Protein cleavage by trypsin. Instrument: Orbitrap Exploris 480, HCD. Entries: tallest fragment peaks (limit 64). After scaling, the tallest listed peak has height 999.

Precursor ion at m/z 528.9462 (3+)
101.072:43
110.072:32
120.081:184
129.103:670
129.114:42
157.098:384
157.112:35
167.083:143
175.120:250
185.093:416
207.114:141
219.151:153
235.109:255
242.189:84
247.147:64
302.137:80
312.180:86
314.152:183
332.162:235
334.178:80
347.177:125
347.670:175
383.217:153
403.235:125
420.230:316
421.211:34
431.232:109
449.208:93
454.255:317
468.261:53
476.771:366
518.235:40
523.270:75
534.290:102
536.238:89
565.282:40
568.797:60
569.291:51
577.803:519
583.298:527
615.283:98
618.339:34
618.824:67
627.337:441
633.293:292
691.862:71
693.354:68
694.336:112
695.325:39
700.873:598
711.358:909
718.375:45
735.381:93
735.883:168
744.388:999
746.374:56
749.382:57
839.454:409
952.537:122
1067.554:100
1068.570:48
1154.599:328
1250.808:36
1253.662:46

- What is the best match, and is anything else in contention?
  1) PSFVSDIKQEAAHR, 0.99

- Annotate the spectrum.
  y13++ (744.388) | y6 (711.358) | y12++ (700.873) | y5 (583.298) | y10++ (577.803) | y11++ (627.337) | b2 (185.093) | y7 (839.454) | a2 (157.098) | y8++ (476.771) | y10 (1154.599) | y4 (454.255) | y7++ (420.230) | b6 (633.293) | SF internal (235.109) | y1 (175.120) | b3 (332.162) | imm. F (120.081) | b3-H2O (314.152) | y6-NH3++ (347.670) | FV-CO internal (219.151) | y3 (383.217) | b2-H2O (167.083) | SF-CO internal (207.114) | a4 (403.235) | y6-H2O++ (347.177) | y8 (952.537) | y6-NH3 (694.336) | b4 (431.232) | y9++ (534.290) | b6-H2O (615.283) | FVSD internal (449.208) | y13-H2O++ (735.381) | y2 (312.180) | IK internal (242.189) | VSD internal (302.137) | SFV internal (334.178) | p-NH3+++ (523.270) | y12-H2O++ (691.862) | y11-NH3++ (618.824) | FV internal (247.147) | y10-H2O++ (568.797) | b7 (746.374) | y8-NH3++ (468.261) | y10-NH3++ (569.291) | y11 (1253.662) | imm. Q (101.072) | imm. R (129.114) | y5-H2O (565.282) | SFVS internal (421.211) | imm. H (110.072)